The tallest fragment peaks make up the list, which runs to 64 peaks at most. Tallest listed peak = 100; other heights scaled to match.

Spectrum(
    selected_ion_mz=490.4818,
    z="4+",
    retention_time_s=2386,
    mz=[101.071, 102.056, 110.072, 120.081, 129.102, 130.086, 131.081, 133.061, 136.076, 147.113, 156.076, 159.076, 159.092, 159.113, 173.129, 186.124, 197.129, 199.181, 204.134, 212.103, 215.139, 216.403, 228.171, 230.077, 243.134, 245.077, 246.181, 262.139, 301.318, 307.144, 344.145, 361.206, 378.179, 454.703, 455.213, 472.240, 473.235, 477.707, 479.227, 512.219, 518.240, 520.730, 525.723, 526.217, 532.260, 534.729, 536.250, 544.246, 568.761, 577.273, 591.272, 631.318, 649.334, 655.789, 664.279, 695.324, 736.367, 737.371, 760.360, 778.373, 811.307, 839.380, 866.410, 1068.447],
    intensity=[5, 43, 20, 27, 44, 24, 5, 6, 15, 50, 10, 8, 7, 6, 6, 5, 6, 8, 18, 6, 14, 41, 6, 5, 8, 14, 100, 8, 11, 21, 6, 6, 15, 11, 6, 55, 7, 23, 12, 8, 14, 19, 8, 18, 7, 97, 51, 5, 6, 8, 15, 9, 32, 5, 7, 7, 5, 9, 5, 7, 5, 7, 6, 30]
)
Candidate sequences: {"TGVHHYSGN(deam)NIELGTACGK": 0.85, "TGVHHYSGNN(deam)IELGTACGK": 0.10}
The fragments leave the site open.
Elemental formula: C82H127N25O29S
Precursor error: +1.5 ppm
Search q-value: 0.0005
Source protein: Large ribosomal subunit protein eL30 (Rpl30, P62889)
Protein's organism: Mus musculus
Residues the ladder does not order: T1-G2, V3-H5, S7-G8
Assignments under the best match: 102.056 immonium E, 110.072 immonium H, 129.102 y1-H2O, 130.086 y1-NH3, 131.081 a2, 136.076 immonium Y, 147.113 y1, 159.076 b2, 186.124 y2-H2O, 204.134 y2, 215.139 int(IE-CO), 230.077 int(N(deam)N), 243.134 int(IE), 307.144 y3, 378.179 y4, 477.707 b9²⁺, 479.227 y5, 518.240 y6-H2O, 525.723 b10-H2O²⁺, 526.217 b10-NH3²⁺, 532.260 b5, 534.729 b10²⁺, 536.250 y6, 591.272 b11²⁺, 631.318 y7-H2O, 649.334 y7, 655.789 b12²⁺, 695.324 b6, 760.360 y8-H2O, 778.373 y8, 839.380 b8, 1068.447 b10

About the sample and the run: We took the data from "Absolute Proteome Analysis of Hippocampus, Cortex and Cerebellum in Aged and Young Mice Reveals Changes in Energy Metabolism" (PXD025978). Organism of origin: Mus musculus. The sample: strain: C57BL/10J; extract: SDS lysate, MED FASP LysC and trypsin digest. The protease here was trypsin. Measured on Q Exactive HF (HCD).